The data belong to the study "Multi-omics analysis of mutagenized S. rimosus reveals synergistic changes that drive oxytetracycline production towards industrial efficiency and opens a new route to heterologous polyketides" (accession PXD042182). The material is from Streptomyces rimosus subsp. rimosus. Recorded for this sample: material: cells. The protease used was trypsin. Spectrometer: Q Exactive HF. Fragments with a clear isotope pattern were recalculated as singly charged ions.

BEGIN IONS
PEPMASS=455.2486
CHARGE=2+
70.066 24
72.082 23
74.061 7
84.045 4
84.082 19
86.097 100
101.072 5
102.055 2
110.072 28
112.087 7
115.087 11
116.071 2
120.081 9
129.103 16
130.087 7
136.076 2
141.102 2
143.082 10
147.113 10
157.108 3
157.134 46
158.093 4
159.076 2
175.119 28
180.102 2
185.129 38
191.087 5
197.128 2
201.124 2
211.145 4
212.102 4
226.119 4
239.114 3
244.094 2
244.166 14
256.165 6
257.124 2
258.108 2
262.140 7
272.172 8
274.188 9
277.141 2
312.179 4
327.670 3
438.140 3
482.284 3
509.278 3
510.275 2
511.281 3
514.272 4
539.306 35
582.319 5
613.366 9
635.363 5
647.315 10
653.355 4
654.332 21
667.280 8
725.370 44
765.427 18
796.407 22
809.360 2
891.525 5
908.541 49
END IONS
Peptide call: LAADGVAHR (prob. 0.99)
Mods: none
Explained intensity: 59%
Residues the ladder does not order: V6-A7
Labelled peaks: 86.097 (L/I immonium); 157.134 (a2); 725.370 (y7); 185.129 (b2); 539.306 (y5); 175.119 (y1); 110.072 (H immonium); 72.082 (V immonium); 796.407 (y8); 654.332 (y6); 115.087 (AA-CO internal); 143.082 (AA internal); 112.087 (R-NH3 immonium); 256.165 (b3); 312.179 (y2); 158.093 (y1-NH3); 327.670 (y6++); 157.108 (y1-H2O); 482.284 (y4); 258.108 (AAD internal); 244.094 (ADG internal)